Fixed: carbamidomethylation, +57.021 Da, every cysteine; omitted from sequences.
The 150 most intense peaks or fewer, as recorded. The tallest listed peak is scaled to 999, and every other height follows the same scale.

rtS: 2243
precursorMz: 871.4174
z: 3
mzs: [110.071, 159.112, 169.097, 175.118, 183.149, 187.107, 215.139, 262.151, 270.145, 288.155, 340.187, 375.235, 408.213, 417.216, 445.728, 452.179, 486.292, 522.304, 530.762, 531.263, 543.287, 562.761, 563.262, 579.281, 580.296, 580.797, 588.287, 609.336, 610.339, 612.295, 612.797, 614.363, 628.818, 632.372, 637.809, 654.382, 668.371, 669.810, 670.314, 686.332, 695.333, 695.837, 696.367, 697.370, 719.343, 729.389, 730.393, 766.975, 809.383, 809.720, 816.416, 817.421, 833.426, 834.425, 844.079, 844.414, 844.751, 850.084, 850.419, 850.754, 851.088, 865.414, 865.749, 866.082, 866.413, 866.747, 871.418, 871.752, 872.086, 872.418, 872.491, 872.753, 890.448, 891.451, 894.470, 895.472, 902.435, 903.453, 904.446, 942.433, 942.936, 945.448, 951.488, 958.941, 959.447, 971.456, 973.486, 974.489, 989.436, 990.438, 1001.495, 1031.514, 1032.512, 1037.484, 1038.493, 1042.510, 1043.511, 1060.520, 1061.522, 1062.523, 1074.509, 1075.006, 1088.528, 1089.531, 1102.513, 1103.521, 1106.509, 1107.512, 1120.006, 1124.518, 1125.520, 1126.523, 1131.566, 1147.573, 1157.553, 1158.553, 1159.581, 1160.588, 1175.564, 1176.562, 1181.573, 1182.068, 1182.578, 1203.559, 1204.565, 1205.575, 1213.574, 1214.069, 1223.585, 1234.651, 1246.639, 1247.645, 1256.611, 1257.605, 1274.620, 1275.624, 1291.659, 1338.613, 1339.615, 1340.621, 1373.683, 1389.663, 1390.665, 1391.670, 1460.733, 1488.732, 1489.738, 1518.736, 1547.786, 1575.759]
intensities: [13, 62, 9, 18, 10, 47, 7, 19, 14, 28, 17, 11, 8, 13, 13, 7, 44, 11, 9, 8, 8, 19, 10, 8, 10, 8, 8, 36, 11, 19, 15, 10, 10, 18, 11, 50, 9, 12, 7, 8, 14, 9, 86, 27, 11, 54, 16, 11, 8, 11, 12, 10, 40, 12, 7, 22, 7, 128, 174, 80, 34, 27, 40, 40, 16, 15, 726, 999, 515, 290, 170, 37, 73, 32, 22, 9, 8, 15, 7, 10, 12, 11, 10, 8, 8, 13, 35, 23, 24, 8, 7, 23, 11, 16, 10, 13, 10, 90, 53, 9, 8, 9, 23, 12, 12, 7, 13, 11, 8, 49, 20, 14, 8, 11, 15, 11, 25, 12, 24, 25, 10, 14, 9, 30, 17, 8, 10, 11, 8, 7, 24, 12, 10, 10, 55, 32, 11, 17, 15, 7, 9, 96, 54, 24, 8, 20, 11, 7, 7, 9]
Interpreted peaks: 110.071 -> H immonium | 159.112 -> a2+ | 169.097 -> b2-H2O+ | 175.118 -> y1+ | 187.107 -> b2+ | 215.139 -> int TI | 262.151 -> y2+ | 270.145 -> b3-H2O+ | 288.155 -> b3+ | 375.235 -> y3+ | 408.213 -> y7-H2O++ | 417.216 -> y7++ | 445.728 -> y8++ | 522.304 -> y4+ | 530.762 -> y10-CH4SO++ | 531.263 -> y10-CH4SO++ isotope | 562.761 -> y10++ | 563.262 -> y10++ isotope | 579.281 -> b12-H2O++ | 580.296 -> y11-CH4SO++ | 580.797 -> y11-CH4SO++ isotope | 588.287 -> b12++ | 609.336 -> y5+ | 610.339 -> y5+ isotope | 612.295 -> y11++ | 612.797 -> y11++ isotope | 614.363 -> b6+ | 628.818 -> b13-H2O++ | 637.809 -> y12-CH4SO++ | 669.810 -> y12++ | 670.314 -> y12++ isotope | 686.332 -> b14-H2O++ | 695.333 -> b14++ | 695.837 -> b14++ isotope | 696.367 -> y6+ | 697.370 -> y6+ isotope | 719.343 -> y13++ | 729.389 -> b7+ | 730.393 -> b7+ isotope | 809.383 -> y23+++ | 809.720 -> y23+++ isotope | 816.416 -> b8+ | 817.421 -> b8+ isotope | 833.426 -> y7+ | 834.425 -> y7+ isotope | 850.084 -> prec-CH4SO+++ | 850.419 -> prec-CH4SO+++ isotope | 850.754 -> prec-CH4SO+++ 2nd isotope | 851.088 -> prec-CH4SO+++ 3rd isotope | 865.414 -> prec-H2O+++ | 865.749 -> prec-H2O+++ isotope | 866.082 -> prec-H2O+++ 2nd isotope | 866.413 -> prec-H2O+++ 3rd isotope | 871.418 -> prec+++ | 871.752 -> prec+++ isotope | 872.086 -> prec+++ 2nd isotope | 872.418 -> prec+++ 3rd isotope | 890.448 -> y8+ | 891.451 -> y8+ isotope | 903.453 -> b9+ | 942.433 -> y18++ | 942.936 -> y18++ isotope | 958.941 -> b19++ | 959.447 -> b19++ isotope | 973.486 -> y9-CH4SO+ | 974.489 -> y9-CH4SO+ isotope | 1031.514 -> b10+ | 1032.512 -> b10+ isotope | 1037.484 -> y9+ | 1038.493 -> y9+ isotope | 1060.520 -> y10-CH4SO+ | 1061.522 -> y10-CH4SO+ isotope | 1062.523 -> y10-CH4SO+ 2nd isotope | 1074.509 -> y21-CH4SO++ | 1075.006 -> y21-CH4SO++ isotope | 1088.528 -> b11+ | 1089.531 -> b11+ isotope | 1106.509 -> y21++ | 1124.518 -> y10+ | 1125.520 -> y10+ isotope | 1126.523 -> y10+ 2nd isotope | 1147.573 -> a12+ | 1157.553 -> b12-H2O+ | 1158.553 -> b12-H2O+ isotope | 1159.581 -> y11-CH4SO+ | 1160.588 -> y11-CH4SO+ isotope | 1175.564 -> b12+ | 1176.562 -> b12+ isotope | 1181.573 -> y23-CH4SO++ | 1182.068 -> y23-CH4SO++ isotope | 1182.578 -> y23-CH4SO++ 2nd isotope | 1213.574 -> y23++ | 1214.069 -> y23++ isotope | 1223.585 -> y11+ | 1256.611 -> b13-H2O+ | 1257.605 -> b13-H2O+ isotope | 1274.620 -> y12-CH4SO+ | 1275.624 -> y12-CH4SO+ isotope | 1338.613 -> y12+ | 1339.615 -> y12+ isotope | 1340.621 -> y12+ 2nd isotope | 1373.683 -> y13-CH4SO+ | 1389.663 -> b14+ | 1390.665 -> b14+ isotope | 1391.670 -> b14+ 2nd isotope | 1460.733 -> a15+ | 1488.732 -> b15+ | 1489.738 -> b15+ isotope | 1575.759 -> b16+
Plausible peptides:
- SVTIGRN[Deamidated]SSQGSVDVSM[Oxidation]GHSSFISR, probability 99%
Modified residues: deamidation on N7 and oxidation on M17
Formula: C106H174N34O41S
Calculated mass: 2611.2296 Da
Precursor mass error: +0.3 ppm
Cleavages seen: 22 of 24
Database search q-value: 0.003
Taxon: Homo sapiens
Neutral mass: 2611.230 Da

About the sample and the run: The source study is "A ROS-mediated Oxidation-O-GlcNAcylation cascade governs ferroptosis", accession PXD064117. Source organism: Homo sapiens. Experimental condition: material: immunoprecipitated FOXK2 protein; extract: FOXK2 immunoprecipitation, S-Trap digest. The proteins were cleaved with trypsin. Fragmentation was carried out by HCD, with Orbitrap Fusion Lumos as the instrument.